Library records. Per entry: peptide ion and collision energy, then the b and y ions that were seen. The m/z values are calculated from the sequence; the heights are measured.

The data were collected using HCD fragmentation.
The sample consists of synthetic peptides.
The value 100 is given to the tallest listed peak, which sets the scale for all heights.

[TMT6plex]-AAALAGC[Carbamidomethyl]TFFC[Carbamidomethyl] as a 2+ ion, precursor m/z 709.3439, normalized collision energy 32
179.048;88% (y1)
301.207;5% (b1)
326.117;100% (y2)
372.244;6% (b2)
443.282;19% (b3)
473.185;7% (y3)
556.366;43% (b4)
627.403;46% (b5)
684.424;33% (b6)
844.455;28% (b7)
945.503;42% (b8)
1092.571;26% (b9)

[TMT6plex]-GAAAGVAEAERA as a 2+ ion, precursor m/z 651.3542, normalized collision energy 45
246.156;39% (y2)
358.229;31% (b2)
375.199;26% (y3)
429.266;35% (b3)
446.236;36% (y4)
500.303;28% (b4)
557.324;100% (b5)
575.278;7% (y5)
646.315;6% (y6)
656.393;52% (b6)
727.430;31% (b7)
745.384;2% (y7)
802.405;12% (y8)
856.473;23% (b8)
873.442;8% (y9)
927.510;5% (b9)
944.480;4% (y10)
1056.552;5% (b10)

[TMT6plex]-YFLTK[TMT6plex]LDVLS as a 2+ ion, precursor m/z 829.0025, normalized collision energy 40
393.234;30% (b1)
540.302;22% (b2)
556.349;12% (b5^2)
612.891;7% (b6^2)
653.386;15% (b3)
670.405;100% (b7^2)
719.939;9% (b8^2)
754.434;9% (b4)
776.481;3% (b9^2)
903.571;3% (y6)
1004.619;3% (y7)
1117.703;2% (y8)
1264.771;3% (y9)
1339.803;1% (b7)

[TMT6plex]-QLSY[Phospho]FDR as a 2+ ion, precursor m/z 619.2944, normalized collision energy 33
175.119;100% (y1)
290.146;5% (y2)
358.229;34% (b1)
437.214;3% (y3)
471.313;20% (b2)
558.345;13% (b3)
680.244;2% (y4)
767.276;9% (y5)
801.375;14% (b4)
880.360;20% (y6)
948.443;8% (b5)
1063.470;43% (b6)

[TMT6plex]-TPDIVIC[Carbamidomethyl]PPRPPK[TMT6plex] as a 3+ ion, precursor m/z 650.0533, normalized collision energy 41
285.694;10% (y3^2)
331.218;95% (b1)
363.745;2% (y4^2)
376.276;95% (y1)
460.798;27% (y6^2)
473.328;36% (y2)
540.813;16% (y7^2)
543.298;91% (b3)
570.381;100% (y3)
597.355;19% (y8^2)
646.889;18% (y9^2)
656.382;68% (b4)
689.889;9% (b10^2)
703.431;49% (y10^2)
726.482;5% (y4)
755.450;69% (b5)
760.945;7% (y11^2)
809.471;67% (y12^2)
823.535;13% (y5)
868.534;25% (b6)
920.588;78% (y6)
1028.565;14% (b7)
1080.619;62% (y7)
1193.703;52% (y8)
1292.771;31% (y9)
1405.855;7% (y10)
1520.882;5% (y11)
1617.935;5% (y12)

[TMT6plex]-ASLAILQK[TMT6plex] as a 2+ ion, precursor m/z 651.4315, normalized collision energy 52
301.207;58% (b1)
376.276;28% (y1)
388.239;100% (b2)
501.323;86% (b3)
504.334;14% (y2)
572.361;94% (b4)
617.418;12% (y3)
685.445;15% (b5)
730.502;2% (y4)
798.529;2% (b6)
801.540;2% (y5)

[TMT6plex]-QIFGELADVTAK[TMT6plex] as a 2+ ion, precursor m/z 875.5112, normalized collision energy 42
358.229;100% (b1)
376.276;27% (y1)
447.313;18% (y2)
471.313;31% (b2)
548.361;16% (y3)
618.381;10% (b3)
647.429;15% (y4)
675.403;7% (b4)
762.456;5% (y5)
804.445;16% (b5)
833.493;4% (y6)
917.529;5% (b6)
946.577;2% (y7)
988.567;3% (b7)
1103.593;9% (b8)
1132.641;2% (y9)
1202.662;1% (b9)
1279.710;2% (y10)

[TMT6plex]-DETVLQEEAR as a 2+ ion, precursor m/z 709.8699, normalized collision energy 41
175.119;72% (y1)
246.156;45% (y2)
345.197;38% (b1)
375.199;25% (y3)
474.240;33% (b2)
504.241;9% (y4)
575.287;61% (b3)
632.300;11% (y5)
674.356;100% (b4)
745.384;19% (y6)
787.440;56% (b5)
844.452;13% (y7)
915.498;26% (b6)
945.500;27% (y8)
1044.541;20% (b7)
1074.543;39% (y9)
1173.584;10% (b8)
1244.621;10% (b9)

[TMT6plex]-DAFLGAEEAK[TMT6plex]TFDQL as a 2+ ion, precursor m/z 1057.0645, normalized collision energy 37
345.197;84% (b1)
416.234;76% (b2)
563.303;100% (b3)
676.387;42% (b4)
733.408;31% (b5)
745.916;22% (b10^2)
796.440;9% (b11^2)
804.445;18% (b6)
869.974;6% (b12^2)
927.488;52% (b13^2)
933.488;23% (b7)
980.561;12% (y6)
991.517;8% (b14^2)
1051.599;14% (y7)
1062.531;23% (b8)
1133.568;11% (b9)
1309.684;6% (y9)
1437.742;13% (y11)
1550.826;5% (y12)

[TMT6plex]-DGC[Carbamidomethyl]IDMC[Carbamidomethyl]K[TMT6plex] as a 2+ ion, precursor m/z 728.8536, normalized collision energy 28
345.197;89% (b1)
376.276;29% (y1)
402.219;10% (b2)
536.306;19% (y2)
562.249;15% (b3)
667.347;100% (y3)
675.333;20% (b4)
782.374;29% (y4)
790.360;99% (b5)
895.458;9% (y5)
921.401;10% (b6)
1055.489;5% (y6)
1081.431;7% (b7)
1112.510;40% (y7)

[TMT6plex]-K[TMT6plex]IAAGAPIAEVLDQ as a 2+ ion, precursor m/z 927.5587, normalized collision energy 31
147.076;6% (y1)
262.103;9% (y2)
375.187;4% (y3)
474.256;2% (y4)
534.352;5% (b7^2)
587.428;3% (b1)
590.895;20% (b8^2)
626.413;25% (b9^2)
690.934;100% (b10^2)
700.512;3% (b2)
740.469;42% (b11^2)
771.549;3% (b3)
797.011;8% (b12^2)
842.586;3% (b4)
854.524;19% (b13^2)
884.472;2% (y8)
899.608;3% (b5)
970.645;13% (b6)
1180.782;3% (b8)
1251.819;2% (b9)
1380.861;3% (b10)
1479.930;2% (b11)

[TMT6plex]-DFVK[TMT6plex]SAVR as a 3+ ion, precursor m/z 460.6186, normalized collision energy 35
175.119;100% (y1)
274.187;3% (y2)
345.197;25% (b1)
395.261;5% (y5^2)
432.257;6% (y4)
444.795;10% (y6^2)
474.800;35% (b4^2)
492.266;15% (b2)
518.329;78% (y7^2)
553.834;76% (b6^2)
591.334;5% (b3)
603.368;35% (b7^2)

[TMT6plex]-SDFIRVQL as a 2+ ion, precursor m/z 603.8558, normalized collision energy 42
132.102;6% (y1)
260.160;4% (y2)
317.202;11% (b1)
359.229;2% (y3)
388.245;2% (y6^2)
424.745;41% (b5^2)
432.229;87% (b2)
474.279;4% (b6^2)
515.330;9% (y4)
538.309;9% (b7^2)
579.298;100% (b3)
628.414;4% (y5)
692.382;30% (b4)
775.482;51% (y6)
890.509;8% (y7)